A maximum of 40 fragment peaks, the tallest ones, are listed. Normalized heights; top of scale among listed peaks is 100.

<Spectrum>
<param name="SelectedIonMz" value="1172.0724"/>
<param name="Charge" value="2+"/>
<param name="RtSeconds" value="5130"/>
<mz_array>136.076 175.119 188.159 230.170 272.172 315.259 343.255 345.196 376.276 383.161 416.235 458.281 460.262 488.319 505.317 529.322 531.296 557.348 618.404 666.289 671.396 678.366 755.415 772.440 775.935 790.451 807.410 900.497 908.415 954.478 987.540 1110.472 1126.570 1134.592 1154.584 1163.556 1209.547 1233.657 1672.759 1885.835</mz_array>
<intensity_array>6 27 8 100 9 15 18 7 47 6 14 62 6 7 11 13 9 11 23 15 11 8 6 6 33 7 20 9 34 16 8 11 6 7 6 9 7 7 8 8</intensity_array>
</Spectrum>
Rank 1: [TMT6plex]-LDVNTQSFVSDIEMSSGER
Certainty: 0.99
Calculated monoisotopic mass: 2342.1263 Da
Precursor mass error: +1.7 ppm
Share of listed intensity explained: 59%
Bond coverage: 12 of 18
Taxon: Mus musculus
Neutral mass: 2342.130 Da
Residues the ladder does not order: S10-D11, I12-E13, M14-E18
Annotation:
cleaved tag 230.170
b2 458.281
y8 908.415
y1 175.119
b1 343.255
y6 666.289
a1 315.259
y10 1110.472
b3 557.348
b4 671.396
parent-NH3 2+ 1163.556
b6 900.497
y17 1885.835
y15 1672.759
b7 987.540
b8 1134.592
b9 1233.657
y11 1209.547
b5-NH3 755.415
b5 772.440

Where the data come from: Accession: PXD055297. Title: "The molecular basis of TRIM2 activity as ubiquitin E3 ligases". Organisms in this study: Homo sapiens and Mus musculus. Sample details: method: TMT isobaric labelling, high pH reversed-phase fractionation, nanoLC-MS/MS DDA; fraction: fraction 10. The enzyme used for digestion was trypsin. Precursor fragmentation: HCD.